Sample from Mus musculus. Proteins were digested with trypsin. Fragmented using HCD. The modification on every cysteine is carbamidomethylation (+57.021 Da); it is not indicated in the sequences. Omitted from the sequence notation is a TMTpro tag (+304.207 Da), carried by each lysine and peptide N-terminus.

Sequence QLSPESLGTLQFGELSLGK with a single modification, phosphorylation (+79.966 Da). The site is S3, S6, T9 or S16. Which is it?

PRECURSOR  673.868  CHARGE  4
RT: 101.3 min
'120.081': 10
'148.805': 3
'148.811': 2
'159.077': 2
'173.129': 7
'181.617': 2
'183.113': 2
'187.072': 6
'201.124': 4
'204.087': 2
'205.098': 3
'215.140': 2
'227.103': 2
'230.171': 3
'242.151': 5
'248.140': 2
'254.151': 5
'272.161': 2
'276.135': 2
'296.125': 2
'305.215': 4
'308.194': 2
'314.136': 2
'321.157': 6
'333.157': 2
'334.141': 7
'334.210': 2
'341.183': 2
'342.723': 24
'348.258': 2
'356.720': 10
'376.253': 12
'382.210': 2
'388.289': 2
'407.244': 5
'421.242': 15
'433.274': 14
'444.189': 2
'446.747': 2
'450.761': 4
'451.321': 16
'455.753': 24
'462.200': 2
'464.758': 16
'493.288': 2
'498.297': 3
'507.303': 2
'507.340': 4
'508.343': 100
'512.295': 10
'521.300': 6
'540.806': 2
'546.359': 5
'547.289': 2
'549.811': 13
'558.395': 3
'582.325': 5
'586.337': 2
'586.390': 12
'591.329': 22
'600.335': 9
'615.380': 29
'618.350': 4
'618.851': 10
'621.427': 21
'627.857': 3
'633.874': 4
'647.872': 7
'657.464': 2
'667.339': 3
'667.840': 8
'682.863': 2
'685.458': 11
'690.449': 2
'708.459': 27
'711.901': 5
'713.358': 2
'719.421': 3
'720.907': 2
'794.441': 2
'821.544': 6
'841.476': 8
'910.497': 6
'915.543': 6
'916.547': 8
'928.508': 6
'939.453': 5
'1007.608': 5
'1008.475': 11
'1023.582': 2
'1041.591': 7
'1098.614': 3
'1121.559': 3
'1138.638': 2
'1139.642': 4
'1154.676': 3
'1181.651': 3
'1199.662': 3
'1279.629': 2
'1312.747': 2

The ion evidence from b3 at 713.358 and b5 at 939.453 matches a modified S3 and not a modification on S6. b3 at 713.358 and b5 at 939.453: consistent with S3, not with T9. y4 at 708.459, y5 at 821.544 and y7 at 1007.608 will fit S3 but will not fit S16. The modification is located at S3, i.e. QLS(ph)PESLGTLQFGELSLGK.

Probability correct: 99%
Annotation: [(451.321, "y1"), (508.343, "y2"), (621.427, "y3"), (708.459, "y4"), (821.544, "y5"), (1007.608, "y7"), (1154.676, "y8"), (433.274, "b1"), (546.359, "b2"), (713.358, "b3"), (939.453, "b5"), (690.449, "y4-H2O"), (615.380, "b3-H3PO4"), (841.476, "b5-H3PO4"), (928.508, "b6-H3PO4"), (1008.475, "b6-H2O"), (1041.591, "b7-H3PO4"), (1121.559, "b7-H2O"), (1098.614, "b8-H3PO4"), (1199.662, "b9-H3PO4"), (1279.629, "b9-H2O"), (1312.747, "b10-H3PO4"), (159.077, "int(GT)"), (173.129, "int(SL-CO)"), (183.113, "int(SL-H2O)"), (187.072, "int(GE)"), (201.124, "int(SL)"), (205.098, "int(FG)"), (215.140, "int(TL)"), (227.103, "int(PE)"), (242.151, "int(LQ)"), (248.140, "int(QF-CO)"), (254.151, "int(LGT-H2O)"), (272.161, "int(LGT)"), (276.135, "int(QF)"), (296.125, "int(PES-H2O)"), (314.136, "int(PES)"), (333.157, "int(QFG)"), (334.141, "int(FGE)"), (462.200, "int(QFGE)"), (120.081, "imm F"), (305.215, "cleaved tag")]